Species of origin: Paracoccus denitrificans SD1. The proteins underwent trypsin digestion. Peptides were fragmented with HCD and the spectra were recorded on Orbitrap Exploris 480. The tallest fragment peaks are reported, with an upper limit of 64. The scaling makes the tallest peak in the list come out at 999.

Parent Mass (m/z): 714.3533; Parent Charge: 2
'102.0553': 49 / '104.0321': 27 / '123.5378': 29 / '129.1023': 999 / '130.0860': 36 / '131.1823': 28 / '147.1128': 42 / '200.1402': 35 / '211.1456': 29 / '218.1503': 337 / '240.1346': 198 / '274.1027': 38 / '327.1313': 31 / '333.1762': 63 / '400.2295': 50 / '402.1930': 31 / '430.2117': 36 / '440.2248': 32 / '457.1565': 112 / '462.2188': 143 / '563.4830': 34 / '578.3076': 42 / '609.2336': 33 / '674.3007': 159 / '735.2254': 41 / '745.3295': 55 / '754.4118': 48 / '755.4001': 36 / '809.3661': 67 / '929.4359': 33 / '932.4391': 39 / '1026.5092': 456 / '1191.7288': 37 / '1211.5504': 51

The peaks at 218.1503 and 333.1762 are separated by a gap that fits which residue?
The gap equals 115.0259 and corresponds to asparagine (N) with deamidation, which has a residue mass of 115.0269.

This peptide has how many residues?
14 residues long.

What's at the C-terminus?
K (lysine).

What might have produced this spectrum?
SGEKPALAPDEN[Deamidated]AK - high, 99%

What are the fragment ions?
Imm-E: 102.0553
y_1-H2O: 129.1023
y_1-NH3: 130.0860
y_1: 147.1128
y_2-H2O: 200.1402
y_2: 218.1503
b_3: 274.1027
y_3: 333.1762
b_4: 402.1930
PDEN[Deamidated] internal: 457.1565
y_4: 462.2188
y_6: 674.3007
y_7: 745.3295
b_8: 754.4118
y_10: 1026.5092

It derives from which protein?
Aconitase (Pden_4567, A1BAT6), residues 688 to 701.

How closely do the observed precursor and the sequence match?
Calc. m/z 714.3543, error -1.4 ppm.